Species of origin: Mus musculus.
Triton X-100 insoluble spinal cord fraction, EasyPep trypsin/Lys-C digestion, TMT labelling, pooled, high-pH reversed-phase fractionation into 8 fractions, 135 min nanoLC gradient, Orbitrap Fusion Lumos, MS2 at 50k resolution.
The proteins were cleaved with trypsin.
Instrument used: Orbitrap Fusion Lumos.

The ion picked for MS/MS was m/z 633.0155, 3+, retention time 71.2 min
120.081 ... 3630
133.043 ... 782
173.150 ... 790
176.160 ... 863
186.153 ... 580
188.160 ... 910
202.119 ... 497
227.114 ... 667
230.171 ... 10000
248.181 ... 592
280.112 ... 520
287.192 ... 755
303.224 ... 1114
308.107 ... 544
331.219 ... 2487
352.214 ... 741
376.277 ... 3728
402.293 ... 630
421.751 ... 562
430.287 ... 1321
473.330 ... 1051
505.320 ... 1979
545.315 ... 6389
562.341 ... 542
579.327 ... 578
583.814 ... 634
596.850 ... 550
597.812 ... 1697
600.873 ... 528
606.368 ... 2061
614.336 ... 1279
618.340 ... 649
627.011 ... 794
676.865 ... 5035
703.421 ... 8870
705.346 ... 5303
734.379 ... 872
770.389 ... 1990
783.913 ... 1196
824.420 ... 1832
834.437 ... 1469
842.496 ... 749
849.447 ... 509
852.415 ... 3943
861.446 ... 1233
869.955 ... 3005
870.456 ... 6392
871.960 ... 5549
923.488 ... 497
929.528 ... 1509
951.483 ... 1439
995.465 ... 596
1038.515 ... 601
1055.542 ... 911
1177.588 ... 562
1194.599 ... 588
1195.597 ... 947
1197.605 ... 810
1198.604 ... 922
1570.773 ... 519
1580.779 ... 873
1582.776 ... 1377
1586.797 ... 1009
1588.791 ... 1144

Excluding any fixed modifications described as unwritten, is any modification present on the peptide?
Yes, as follows: a TMT 6/10/11-plex tag on the N-terminus, carbamidomethylation on C4 and a TMT 6/10/11-plex tag on K12.

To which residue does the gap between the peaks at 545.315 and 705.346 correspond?
Measured gap 160.031 versus residue mass 160.031: a match to cysteine (C) with carbamidomethylation.

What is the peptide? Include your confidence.
- (+229.16)-TVDC(+57.02)FVSRPTEK(+229.16) (99%)

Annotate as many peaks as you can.
120.081  imm(F)
133.043  imm(C(cam))
230.171  whole tag
280.112  internal C(+57.02)F-CO
303.224  a1
308.107  internal C(+57.02)F
331.219  b1
352.214  y4++
376.277  y1
402.293  a2
421.751  y5-NH3++
430.287  b2
505.320  y2
545.315  b3
596.850  y8++
597.812  b8++
606.368  y3
627.011  precursor-H2O+++
676.865  y9++
703.421  y4
705.346  b4
734.379  y10++
783.913  y11++
824.420  a5
842.496  y5-NH3
852.415  b5
923.488  a6
929.528  y6-NH3
951.483  b6
1038.515  b7
1177.588  b8-NH3